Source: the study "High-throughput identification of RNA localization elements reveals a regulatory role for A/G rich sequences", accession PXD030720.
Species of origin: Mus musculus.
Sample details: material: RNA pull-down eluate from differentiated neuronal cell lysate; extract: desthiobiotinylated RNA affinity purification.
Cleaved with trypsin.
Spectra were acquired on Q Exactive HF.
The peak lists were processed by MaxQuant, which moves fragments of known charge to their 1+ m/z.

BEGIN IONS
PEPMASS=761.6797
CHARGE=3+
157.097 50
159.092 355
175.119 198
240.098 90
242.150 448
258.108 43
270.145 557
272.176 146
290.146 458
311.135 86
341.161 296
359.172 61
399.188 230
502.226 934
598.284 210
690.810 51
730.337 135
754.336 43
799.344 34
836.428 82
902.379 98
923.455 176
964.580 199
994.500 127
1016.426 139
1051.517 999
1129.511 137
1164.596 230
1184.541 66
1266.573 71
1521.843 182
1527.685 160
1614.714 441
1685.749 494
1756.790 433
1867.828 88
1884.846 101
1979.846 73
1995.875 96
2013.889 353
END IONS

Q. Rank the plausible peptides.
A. (ac)-AGVEQAASFGGHLNGDLDPDDR [99%]

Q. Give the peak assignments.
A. int(GV) at 157.10, y1 at 175.12, int(EQ-H2O) at 240.10, a3 at 242.15, int(EQ) at 258.11, b3 at 270.15, y2 at 290.15, b4 at 399.19, y4 at 502.23, b6 at 598.28, y13^2 at 690.81, y6 at 730.34, y15-NH3^2 at 799.34, y8 at 902.38, y9 at 1016.43, y10 at 1129.51, y11 at 1266.57, y14 at 1527.69, y15 at 1614.71, y16 at 1685.75, y17 at 1756.79, y18-NH3 at 1867.83, y18 at 1884.85, y19-H2O at 1995.88, y19 at 2013.89